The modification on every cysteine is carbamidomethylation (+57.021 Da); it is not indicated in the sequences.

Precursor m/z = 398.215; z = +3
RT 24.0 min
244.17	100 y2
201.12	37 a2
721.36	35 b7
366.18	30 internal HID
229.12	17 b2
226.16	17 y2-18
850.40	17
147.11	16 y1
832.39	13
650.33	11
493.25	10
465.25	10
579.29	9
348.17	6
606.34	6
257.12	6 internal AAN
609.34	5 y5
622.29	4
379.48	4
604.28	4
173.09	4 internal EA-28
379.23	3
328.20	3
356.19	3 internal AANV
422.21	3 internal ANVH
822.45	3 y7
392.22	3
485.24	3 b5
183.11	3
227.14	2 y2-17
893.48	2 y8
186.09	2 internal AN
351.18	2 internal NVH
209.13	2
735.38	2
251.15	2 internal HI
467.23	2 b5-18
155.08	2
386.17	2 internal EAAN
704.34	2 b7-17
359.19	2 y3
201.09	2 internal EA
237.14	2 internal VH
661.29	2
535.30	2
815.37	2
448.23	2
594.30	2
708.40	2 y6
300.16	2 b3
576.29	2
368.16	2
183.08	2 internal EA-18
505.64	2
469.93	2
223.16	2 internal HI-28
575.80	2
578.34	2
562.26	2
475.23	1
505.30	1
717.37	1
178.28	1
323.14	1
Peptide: VEAANVHIDPK
Estimated probability: 99%
Close rivals: none close
Formula: C52H85N15O17 | Monoisotopic mass: 1191.6248 Da | Explained intensity: 69% | Bonds covered: 9 of 10 | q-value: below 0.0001 | Measured neutral mass: 1191.623 Da | Order not shown by the fragments: V1-E2

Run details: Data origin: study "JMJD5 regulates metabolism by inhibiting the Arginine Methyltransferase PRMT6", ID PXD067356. The study covers Homo sapiens and Mus musculus. Conditions of this sample: genotype: JMJD5 wild type. Peptides were produced with trypsin as the protease. Which instrument and fragmentation? Orbitrap Fusion Lumos and HCD.